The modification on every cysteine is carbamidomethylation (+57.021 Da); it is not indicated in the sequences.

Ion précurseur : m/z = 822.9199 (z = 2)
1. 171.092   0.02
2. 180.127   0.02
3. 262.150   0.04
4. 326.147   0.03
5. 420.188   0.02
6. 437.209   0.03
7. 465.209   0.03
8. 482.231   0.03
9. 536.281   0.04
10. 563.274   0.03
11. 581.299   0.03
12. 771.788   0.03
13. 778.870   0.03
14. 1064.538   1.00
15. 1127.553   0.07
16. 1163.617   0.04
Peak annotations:
ion	m/z
y2 +SR	262.150
y9	1064.538
y10 +V	1163.617
b5	482.231
b6 +V	581.299
b5-NH3	465.209
int. PNN	326.147
Leading candidate: VGPNNVPYIVTNDSR
Assignment confidence: 0.60
Not ruled out: nothing close

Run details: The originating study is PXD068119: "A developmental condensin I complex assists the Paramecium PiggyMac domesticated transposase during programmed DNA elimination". Species: Paramecium tetraurelia. Proximity-labelled proteins separated in gel; plugs destained, reduced (DTT), alkylated (IAA), trypsin digested, ZipTip desalted; nano-LC C18 98-min gradient on Q Exactive Plus, positive mode, Top20 HCD DDA. Enzymatic digestion was performed using trypsin.